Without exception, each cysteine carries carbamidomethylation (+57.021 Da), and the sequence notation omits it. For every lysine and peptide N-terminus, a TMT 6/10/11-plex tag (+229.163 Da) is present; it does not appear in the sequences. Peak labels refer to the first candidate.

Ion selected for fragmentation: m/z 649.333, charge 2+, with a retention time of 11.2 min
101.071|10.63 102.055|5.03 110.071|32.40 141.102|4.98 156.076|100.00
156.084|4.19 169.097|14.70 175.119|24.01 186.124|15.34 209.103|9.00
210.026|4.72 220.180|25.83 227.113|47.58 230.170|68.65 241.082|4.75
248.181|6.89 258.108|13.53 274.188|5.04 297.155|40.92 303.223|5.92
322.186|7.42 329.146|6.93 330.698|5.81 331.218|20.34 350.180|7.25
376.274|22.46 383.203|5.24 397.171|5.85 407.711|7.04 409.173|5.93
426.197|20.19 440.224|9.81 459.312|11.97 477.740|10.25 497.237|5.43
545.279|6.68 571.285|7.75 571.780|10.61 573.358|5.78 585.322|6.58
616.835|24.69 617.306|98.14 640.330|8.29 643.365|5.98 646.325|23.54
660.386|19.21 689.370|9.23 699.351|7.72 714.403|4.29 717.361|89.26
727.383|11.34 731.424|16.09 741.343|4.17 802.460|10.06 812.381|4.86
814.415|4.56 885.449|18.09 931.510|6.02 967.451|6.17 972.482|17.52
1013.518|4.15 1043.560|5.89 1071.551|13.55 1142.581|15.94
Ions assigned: 156.076 -> y1, 230.170 -> tag ion, 227.113 -> y2, 110.071 -> H immonium, 331.218 -> b1, 972.482 -> b8, 1142.581 -> b10, 1071.551 -> b9, 727.383 -> b5, 209.103 -> y2-H2O, 640.330 -> parent-H2O++, 571.285 -> y6, 967.451 -> y10, 303.223 -> a1, 1043.560 -> a9, 397.171 -> internal PPSD, 383.203 -> y4, 814.415 -> b6
First choice: TPPSDSTGVAH
How sure: 99%
Close rivals: n/a
Mods: only the fixed ones
Elemental formula: C52[13C]4H89N14[15N]O20
Theoretical neutral mass: 1296.6513 Da
Bond coverage: 7 of 10
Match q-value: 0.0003
Observed mass: 1296.651 Da
Order not shown by the fragments: P2-D5

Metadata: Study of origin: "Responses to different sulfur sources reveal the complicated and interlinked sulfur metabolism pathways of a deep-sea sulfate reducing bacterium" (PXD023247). The sample material stems from Oceanidesulfovibrio marinus. Experimental condition: run type: fraction series; strain: CS1; material: cells. The proteins had been digested by trypsin. Note that the data were acquired on Q Exactive Plus with HCD fragmentation.